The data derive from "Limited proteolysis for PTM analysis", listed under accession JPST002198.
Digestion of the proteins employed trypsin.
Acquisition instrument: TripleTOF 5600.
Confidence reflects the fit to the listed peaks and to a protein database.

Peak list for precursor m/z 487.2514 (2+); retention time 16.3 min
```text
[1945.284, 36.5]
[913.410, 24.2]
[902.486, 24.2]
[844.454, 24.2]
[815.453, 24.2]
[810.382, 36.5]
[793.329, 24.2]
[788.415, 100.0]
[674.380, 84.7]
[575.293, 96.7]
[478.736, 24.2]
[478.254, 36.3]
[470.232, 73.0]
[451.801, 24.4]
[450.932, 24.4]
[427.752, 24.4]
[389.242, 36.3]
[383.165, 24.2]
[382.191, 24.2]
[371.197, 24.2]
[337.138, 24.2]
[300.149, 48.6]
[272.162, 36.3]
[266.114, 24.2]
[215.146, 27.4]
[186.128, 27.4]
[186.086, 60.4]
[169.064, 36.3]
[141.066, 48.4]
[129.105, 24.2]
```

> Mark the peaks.
y3: 389.242
y5: 575.293
y6: 674.380
y7: 788.415
b2: 186.086
parent-H2O(2+): 478.254
parent-NH3(2+): 478.736

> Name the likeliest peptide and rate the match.
ANNVGELEK 99%

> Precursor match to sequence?
Since the calculated m/z is 487.2511, the error works out to +0.6 ppm.

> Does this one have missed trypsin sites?
None present.

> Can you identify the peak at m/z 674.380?
m/z 674.380 is due to y6, that is, the last 6 residues (VGELEK), charge 1+.

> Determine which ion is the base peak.
m/z 788.415 is due to y7, that is, the last 7 residues (NVGELEK), charge 1+.